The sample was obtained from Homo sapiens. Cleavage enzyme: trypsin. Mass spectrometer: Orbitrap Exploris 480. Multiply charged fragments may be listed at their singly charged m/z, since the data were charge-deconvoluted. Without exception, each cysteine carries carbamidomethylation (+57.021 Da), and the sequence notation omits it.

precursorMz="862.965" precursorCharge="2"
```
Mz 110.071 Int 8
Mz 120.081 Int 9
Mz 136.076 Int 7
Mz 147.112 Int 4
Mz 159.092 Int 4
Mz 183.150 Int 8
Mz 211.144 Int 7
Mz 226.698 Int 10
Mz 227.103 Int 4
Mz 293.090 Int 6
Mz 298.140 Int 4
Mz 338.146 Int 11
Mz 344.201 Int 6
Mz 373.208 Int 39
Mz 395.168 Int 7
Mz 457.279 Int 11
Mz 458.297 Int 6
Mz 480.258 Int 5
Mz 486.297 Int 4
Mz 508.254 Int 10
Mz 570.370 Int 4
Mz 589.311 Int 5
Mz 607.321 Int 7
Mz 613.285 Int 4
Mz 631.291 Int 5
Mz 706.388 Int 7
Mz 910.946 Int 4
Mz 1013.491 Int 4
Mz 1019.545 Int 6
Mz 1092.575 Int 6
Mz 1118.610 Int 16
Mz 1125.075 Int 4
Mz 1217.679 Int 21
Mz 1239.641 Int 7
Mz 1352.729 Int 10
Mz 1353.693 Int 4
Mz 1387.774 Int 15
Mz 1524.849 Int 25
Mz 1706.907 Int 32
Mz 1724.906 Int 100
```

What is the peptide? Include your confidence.
EAHGIVVTDVAFLPEK - 0.99

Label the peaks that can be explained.
110.071 is Imm-H | 120.081 is Imm-F | 147.112 is y(1) | 183.150 is int(LP-CO) | 211.144 is int(LP) | 227.103 is int(PE) | 338.146 is b(3) | 373.208 is y(3) | 395.168 is b(4) | 480.258 is a(5) | 486.297 is y(4) | 508.254 is b(5) | 589.311 is b(6)-H2O | 607.321 is b(6) | 706.388 is b(7) | 1019.545 is y(9) | 1092.575 is b(11) | 1118.610 is y(10) | 1217.679 is y(11) | 1239.641 is b(12) | 1352.729 is b(13) | 1387.774 is y(13) | 1524.849 is y(14)